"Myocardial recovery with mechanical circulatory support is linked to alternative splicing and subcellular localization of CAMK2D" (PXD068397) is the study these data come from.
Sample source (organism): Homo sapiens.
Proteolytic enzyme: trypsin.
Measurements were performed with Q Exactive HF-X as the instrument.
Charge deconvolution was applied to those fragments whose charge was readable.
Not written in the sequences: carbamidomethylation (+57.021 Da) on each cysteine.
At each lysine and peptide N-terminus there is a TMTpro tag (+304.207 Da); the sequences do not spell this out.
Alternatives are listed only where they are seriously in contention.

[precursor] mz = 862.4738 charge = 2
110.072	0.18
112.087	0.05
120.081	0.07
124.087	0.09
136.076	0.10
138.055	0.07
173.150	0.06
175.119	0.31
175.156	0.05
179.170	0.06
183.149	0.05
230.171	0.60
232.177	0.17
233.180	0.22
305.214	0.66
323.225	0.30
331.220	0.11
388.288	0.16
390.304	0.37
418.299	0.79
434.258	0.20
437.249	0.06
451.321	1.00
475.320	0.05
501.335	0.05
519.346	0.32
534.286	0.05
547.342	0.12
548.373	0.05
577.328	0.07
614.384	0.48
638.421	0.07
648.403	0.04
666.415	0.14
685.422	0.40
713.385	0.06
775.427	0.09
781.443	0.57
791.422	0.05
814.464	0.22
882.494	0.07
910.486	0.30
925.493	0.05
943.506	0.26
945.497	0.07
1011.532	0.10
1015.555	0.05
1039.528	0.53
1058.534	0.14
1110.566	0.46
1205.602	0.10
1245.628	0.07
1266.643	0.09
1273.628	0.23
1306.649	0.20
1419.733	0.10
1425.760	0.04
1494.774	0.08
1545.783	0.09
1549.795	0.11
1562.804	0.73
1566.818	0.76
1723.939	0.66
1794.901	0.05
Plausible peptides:
1. LTFDEEAYK (confidence 0.99)
Mods: only the fixed ones | Formula: C67[13C]14H124N12[15N]4O24 | Calculated monoisotopic mass: 1722.9325 Da | Matched intensity: 61% | Order not fixed by the main ion series: none
Matched peaks: 451.32 -> y1 +K, 614.38 -> y2 +Y, 685.42 -> y3 +A, 814.46 -> y4 +E, 943.51 -> y5 +E, 1058.53 -> y6 +D, 1205.60 -> y7 +F, 1306.65 -> y8 +T, 418.30 -> b1 +L, 519.35 -> b2 +T, 666.42 -> b3 +F, 781.44 -> b4 +D, 910.49 -> b5 +E, 1039.53 -> b6 +E, 1110.57 -> b7 +A, 1273.63 -> b8 +Y, 925.49 -> y5-H2O, 501.34 -> b2-H2O, 648.40 -> b3-H2O, 390.30 -> a1, 638.42 -> a3, 882.49 -> a5, 1011.53 -> a6, 1245.63 -> a8, 1723.94 -> parent, 120.08 -> Imm-F, 136.08 -> Imm-Y, 305.21 -> tag ion